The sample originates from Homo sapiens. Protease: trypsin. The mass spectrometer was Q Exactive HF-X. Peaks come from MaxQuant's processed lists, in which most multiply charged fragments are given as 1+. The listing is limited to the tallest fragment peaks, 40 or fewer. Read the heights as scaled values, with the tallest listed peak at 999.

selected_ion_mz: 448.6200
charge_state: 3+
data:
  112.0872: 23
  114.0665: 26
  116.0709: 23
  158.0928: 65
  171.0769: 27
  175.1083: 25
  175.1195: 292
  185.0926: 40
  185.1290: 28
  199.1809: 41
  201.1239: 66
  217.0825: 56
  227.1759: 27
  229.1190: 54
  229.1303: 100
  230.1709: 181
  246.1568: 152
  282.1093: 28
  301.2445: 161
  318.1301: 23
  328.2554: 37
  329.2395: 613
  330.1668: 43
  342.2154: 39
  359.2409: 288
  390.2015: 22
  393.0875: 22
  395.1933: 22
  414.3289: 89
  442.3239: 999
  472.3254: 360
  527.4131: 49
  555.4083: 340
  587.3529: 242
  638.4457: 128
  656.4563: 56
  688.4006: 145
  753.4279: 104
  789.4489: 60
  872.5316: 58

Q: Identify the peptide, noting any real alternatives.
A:
#1 [+229.1629]-VLITTDLLAR (0.99)

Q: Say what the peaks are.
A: {"imm(R-NH3)": 112.0872, "y1-NH3": 158.0928, "y1": 175.1195, "internal LA": 185.1290, "internal LI-CO": 199.1809, "internal DL-CO": 201.1239, "internal TD": 217.0825, "internal LI": 227.1759, "internal DL": 229.1190, "y2-NH3": 229.1303, "tag ion": 230.1709, "y2": 246.1568, "a1": 301.2445, "internal TTD": 318.1301, "b1": 329.2395, "internal TDL": 330.1668, "y3-NH3": 342.2154, "y3": 359.2409, "a2": 414.3289, "b2": 442.3239, "y4": 472.3254, "a3": 527.4131, "b3": 555.4083, "y5": 587.3529, "b4-H2O": 638.4457, "b4": 656.4563, "y6": 688.4006, "y7": 789.4489, "b6": 872.5316}